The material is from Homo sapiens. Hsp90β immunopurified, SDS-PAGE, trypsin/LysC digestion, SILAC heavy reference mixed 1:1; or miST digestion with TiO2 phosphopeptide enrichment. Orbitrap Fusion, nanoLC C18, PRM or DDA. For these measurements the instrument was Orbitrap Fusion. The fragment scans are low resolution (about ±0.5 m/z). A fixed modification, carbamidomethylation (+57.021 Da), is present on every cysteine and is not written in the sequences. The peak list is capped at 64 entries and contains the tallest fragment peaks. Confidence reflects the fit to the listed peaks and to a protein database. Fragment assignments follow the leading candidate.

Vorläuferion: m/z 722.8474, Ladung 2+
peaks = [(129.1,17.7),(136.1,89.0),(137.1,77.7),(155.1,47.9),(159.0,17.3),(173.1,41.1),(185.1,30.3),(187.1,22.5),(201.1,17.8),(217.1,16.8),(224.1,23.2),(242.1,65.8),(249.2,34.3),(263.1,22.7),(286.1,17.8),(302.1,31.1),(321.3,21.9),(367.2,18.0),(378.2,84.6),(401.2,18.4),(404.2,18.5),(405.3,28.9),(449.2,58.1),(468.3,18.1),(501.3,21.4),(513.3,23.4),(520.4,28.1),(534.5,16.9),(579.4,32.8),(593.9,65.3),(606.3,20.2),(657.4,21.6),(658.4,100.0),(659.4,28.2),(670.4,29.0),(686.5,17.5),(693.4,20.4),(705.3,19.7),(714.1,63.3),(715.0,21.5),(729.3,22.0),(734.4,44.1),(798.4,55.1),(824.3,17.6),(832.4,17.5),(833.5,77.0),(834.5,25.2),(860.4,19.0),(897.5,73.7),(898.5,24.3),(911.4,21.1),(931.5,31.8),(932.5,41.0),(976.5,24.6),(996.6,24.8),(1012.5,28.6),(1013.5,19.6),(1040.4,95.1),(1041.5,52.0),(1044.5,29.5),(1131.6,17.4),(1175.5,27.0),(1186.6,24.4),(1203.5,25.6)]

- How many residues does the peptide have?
  Number of residues: 12.

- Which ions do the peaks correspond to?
  immonium Y (136.1), y_1 (155.1), a_2 (173.1), b_2 (201.1), y_2-H2O (224.1), y_2 (242.1), b_3 (367.2), y_3 (405.3), b_5 (579.4), b_6 (693.4), p-H2O^2+ (714.1), b_7 (824.3), b_8 (911.4), a_9 (1012.5), b_9 (1040.4), b_9 isotope (1041.5), a_10 (1175.5), b_10-NH3 (1186.6), b_10 (1203.5)

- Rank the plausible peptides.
  SIR(+10.01)PDNMSEYSK(+8.01)
Posterior probability: 99%

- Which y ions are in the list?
  y1, y2 and y3.

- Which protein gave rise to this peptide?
  Histone deacetylase 1 (HDAC1, Q13547), residues 78 to 89 (not unique: other genes encoding it, 1).